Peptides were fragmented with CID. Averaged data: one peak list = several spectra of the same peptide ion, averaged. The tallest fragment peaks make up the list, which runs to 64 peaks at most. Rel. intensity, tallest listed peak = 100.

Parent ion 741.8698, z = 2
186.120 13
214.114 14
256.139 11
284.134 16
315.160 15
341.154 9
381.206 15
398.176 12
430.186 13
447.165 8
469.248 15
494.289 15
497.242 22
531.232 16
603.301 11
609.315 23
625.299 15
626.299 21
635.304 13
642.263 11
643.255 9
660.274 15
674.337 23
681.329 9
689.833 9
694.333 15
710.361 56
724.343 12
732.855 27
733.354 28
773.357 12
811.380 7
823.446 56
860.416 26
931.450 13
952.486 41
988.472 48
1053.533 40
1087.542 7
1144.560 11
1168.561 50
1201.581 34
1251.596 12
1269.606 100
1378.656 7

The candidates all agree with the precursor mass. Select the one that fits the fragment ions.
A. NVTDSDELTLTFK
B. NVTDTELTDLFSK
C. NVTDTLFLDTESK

B - NVTDTELTDLFSK.

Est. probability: 0.99
Peak annotations: 186.120 a2; 214.114 b2; 315.160 b3; 381.206 y3; 430.186 b4; 447.165 internal TDTE; 494.289 y4; 531.232 b5; 609.315 y5; 626.299 y11-H2O++; 635.304 y11++; 642.263 b6-H2O; 643.255 b6-NH3; 660.274 b6; 710.361 y6; 732.855 precursor-H2O++; 733.354 precursor-NH3++; 773.357 b7; 823.446 y7; 952.486 y8; 1053.533 y9; 1168.561 y10; 1251.596 y11-H2O; 1269.606 y11